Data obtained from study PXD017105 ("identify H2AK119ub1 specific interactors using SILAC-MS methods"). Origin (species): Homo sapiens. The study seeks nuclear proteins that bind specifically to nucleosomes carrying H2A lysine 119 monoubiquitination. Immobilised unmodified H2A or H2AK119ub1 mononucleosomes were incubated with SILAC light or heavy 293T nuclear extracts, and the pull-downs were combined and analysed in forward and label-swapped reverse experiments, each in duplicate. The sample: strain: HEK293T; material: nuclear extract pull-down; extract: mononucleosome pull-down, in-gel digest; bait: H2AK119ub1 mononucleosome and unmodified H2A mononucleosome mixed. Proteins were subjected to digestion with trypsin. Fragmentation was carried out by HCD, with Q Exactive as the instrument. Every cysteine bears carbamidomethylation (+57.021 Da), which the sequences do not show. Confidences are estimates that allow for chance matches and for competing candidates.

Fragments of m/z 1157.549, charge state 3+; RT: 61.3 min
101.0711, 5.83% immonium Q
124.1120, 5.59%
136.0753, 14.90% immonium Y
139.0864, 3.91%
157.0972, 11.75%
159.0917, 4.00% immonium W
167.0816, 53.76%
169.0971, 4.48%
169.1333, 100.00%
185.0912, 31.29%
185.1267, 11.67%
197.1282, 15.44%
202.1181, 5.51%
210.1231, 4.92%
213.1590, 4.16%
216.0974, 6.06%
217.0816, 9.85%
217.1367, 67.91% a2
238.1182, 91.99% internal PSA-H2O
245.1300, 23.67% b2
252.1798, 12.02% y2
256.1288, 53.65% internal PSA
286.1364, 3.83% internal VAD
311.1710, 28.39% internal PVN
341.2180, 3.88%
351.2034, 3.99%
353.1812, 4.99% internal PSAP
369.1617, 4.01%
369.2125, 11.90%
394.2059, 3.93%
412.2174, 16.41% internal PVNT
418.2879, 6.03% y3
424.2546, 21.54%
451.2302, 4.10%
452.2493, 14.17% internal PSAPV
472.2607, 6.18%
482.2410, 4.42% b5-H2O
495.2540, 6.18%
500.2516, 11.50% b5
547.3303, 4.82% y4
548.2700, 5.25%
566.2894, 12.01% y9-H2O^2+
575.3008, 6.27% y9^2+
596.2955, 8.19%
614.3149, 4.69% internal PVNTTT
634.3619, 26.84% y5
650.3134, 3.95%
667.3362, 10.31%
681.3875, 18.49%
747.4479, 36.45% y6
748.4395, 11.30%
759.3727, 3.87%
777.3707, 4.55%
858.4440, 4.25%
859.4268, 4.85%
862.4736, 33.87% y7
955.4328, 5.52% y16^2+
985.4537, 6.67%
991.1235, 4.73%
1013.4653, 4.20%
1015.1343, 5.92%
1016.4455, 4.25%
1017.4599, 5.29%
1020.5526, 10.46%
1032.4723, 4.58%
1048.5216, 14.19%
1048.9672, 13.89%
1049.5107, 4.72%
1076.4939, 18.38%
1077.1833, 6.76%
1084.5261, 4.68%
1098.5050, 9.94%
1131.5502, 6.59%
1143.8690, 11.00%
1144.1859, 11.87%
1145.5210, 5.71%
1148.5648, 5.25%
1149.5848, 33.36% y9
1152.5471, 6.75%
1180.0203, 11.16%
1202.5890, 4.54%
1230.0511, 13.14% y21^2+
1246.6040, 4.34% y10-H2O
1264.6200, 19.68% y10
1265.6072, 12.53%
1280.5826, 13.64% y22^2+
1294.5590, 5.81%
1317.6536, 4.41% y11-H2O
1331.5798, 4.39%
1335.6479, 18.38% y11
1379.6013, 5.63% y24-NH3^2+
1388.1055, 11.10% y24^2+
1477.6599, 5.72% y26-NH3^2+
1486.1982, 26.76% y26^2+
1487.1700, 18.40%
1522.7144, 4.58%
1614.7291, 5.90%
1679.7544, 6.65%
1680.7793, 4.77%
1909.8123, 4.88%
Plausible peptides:
#1 LMPSAPVNTTTYVADTESEQADTWDLSER[Label:13C(6)15N(4)]PK[Label:13C(6)15N(2)] - good, 90%
Mods: a heavy SILAC label on R29 and a heavy SILAC label on K31
Matched intensity: 50%
From protein: Nibrin (NBN, O60934)
Protein positions: 352-382